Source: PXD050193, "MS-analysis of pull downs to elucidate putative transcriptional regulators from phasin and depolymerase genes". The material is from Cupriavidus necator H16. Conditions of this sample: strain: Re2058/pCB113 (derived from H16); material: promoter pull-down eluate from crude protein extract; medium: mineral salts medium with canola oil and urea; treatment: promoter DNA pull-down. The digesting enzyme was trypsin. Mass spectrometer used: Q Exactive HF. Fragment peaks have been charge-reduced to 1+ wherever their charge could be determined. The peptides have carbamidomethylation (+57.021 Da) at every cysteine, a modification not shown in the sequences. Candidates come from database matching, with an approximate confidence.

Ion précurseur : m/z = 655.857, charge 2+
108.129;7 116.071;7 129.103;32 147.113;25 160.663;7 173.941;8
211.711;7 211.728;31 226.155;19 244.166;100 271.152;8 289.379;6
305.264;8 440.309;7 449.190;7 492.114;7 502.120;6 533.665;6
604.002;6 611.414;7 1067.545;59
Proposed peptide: NRPLLQTEDPK (strong, 90%)
Modified residues: none; Monoisotopic mass: 1309.6990 Da; Backbone bonds with an ion: 3 of 10; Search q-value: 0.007; Order not shown by the fragments: N1-R2, P3-D9
Identified fragments: 147.113 = y1, 244.166 = y2, 271.152 = b2, 1067.545 = b9, 129.103 = y1-18, 226.155 = y2-18